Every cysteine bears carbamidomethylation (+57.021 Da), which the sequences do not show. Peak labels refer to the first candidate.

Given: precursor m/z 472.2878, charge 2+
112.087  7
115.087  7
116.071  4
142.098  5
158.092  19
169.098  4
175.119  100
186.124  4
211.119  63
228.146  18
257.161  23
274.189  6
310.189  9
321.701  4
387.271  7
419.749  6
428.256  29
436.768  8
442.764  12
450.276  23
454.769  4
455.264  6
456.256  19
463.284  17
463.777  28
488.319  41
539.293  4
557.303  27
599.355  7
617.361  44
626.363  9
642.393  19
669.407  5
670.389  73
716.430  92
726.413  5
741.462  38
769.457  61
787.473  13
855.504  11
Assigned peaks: 175.12 is y1 +R, 274.19 is y2 +V, 387.27 is y3 +I, 488.32 is y4 +T, 617.36 is y5 +E, 716.43 is y6 +V, 436.77 is y7++ +R, 228.15 is b2 +AR, 456.26 is b4 +VE, 557.30 is b5 +T, 670.39 is b6 +I, 769.46 is b7 +V, 158.09 is y1-NH3, 257.16 is y2-NH3, 599.36 is y5-H2O, 855.50 is y7-NH3, 428.26 is y7-NH3++, 211.12 is b2-NH3, 310.19 is b3-NH3, 539.29 is b5-H2O, 642.39 is a6, 741.46 is a7, 463.28 is prec-H2O++, 463.78 is prec-NH3++, 112.09 is imm R-NH3
Match: ARVETIVR - 0.99
Modified residues: none | Precursor mass error: -0.0 ppm | Backbone bonds with an ion: 7 of 7 | Neutral mass: 942.561 Da | Order taken from the database: none

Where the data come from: Experimental condition: run type: standard. Fragmentation was carried out by HCD. Material: synthetic peptides.